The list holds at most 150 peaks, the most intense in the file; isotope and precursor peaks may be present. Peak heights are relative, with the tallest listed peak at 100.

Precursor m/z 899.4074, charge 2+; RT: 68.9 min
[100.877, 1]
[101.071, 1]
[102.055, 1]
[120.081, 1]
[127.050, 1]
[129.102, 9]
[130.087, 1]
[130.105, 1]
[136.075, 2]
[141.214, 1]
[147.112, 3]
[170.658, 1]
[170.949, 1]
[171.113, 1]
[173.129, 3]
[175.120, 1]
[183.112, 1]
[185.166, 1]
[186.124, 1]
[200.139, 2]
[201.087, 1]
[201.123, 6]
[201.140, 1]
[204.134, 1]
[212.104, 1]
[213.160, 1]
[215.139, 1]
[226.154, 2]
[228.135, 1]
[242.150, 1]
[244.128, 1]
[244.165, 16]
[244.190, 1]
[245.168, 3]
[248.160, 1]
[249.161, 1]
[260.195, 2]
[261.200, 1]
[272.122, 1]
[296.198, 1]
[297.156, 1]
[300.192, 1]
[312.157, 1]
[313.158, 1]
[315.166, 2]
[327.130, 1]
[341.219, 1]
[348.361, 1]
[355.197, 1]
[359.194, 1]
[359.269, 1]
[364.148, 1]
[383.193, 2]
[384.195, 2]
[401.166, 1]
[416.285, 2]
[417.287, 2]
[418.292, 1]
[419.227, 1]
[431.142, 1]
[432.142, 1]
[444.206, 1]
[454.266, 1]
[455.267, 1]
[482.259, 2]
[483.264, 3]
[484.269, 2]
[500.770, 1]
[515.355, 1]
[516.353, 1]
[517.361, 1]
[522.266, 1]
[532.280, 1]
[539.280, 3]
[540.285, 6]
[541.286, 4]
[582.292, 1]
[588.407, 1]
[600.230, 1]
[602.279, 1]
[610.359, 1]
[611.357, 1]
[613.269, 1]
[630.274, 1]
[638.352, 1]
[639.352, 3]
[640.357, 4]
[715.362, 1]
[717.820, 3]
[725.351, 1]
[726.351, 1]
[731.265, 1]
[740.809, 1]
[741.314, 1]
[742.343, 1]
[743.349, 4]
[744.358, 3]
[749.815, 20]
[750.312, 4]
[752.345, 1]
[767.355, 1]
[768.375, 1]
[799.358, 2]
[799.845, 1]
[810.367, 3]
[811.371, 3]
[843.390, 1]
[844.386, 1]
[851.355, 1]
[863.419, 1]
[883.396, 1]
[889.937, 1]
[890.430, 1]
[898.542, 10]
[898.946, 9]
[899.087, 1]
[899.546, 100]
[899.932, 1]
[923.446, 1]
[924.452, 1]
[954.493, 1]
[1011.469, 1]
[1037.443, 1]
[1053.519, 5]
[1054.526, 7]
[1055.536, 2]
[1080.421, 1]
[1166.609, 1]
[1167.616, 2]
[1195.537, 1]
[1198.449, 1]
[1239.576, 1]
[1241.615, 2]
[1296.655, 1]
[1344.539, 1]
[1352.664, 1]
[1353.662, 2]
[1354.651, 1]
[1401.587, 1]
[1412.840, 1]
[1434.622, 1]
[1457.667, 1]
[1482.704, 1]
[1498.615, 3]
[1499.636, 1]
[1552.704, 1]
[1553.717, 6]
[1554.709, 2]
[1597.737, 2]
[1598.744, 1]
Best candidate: SIVPGGEM(ox)QDWYSQGK, almost certain, 99%
PTMs: oxidation on M8
Formula: C78H116N20O27S
Calculated monoisotopic mass: 1796.8039 Da
Bond coverage: 11 of 15
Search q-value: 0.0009
Residues the ladder does not order: S1-I2, G6-M8, S13-Q14
Peak annotations: imm Q = 101.07, imm E = 102.06, y1-H2O = 129.10, y1-NH3 = 130.09, y1-H2O M+1 = 130.11, imm Y = 136.08, y1 = 147.11, a2 = 173.13, b2-H2O = 183.11, y2-H2O = 186.12, b2 = 201.12, y2 = 204.13, int. PGG = 212.10, b3 = 300.19, y3-NH3 = 315.17, y4 = 419.23, b5 = 454.27, y5 = 582.29, y13-CH4SO^2 = 717.82, y13-H2O^2 = 740.81, y13-H2O^2 M+1 = 741.31, y13^2 = 749.82, y13^2 M+1 = 750.31, y14-CH4SO^2 = 767.36, y6 = 768.38, y14^2 = 799.36, y7 = 883.40, y8 = 1011.47, y11 = 1344.54, y12 = 1401.59, y13-CH4SO = 1434.62, y13 = 1498.62
Probably mixed in: AKDEGELPLTGYYDPK (2+), giving b2 = 200.14, y2 = 244.17, y3 = 359.19, b4 = 444.21, b6 = 630.27, y6 = 742.34, y7 = 843.39, y9 = 1053.52, y10 = 1166.61, y12 = 1352.66

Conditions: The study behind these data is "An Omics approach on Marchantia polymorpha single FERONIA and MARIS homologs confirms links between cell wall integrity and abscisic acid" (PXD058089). The sample material stems from Marchantia polymorpha. Recorded for this sample: run type: fraction series; material: thallus with rhizoids; pooled conditions: Tak-1, Tak-2, Mpfer-1, Mpmri-1; extract: strong cation exchange fractionation; fraction: SCX fraction 5. Digestion of the proteins employed trypsin. Fragment spectra were generated by HCD and measured on Q Exactive Plus.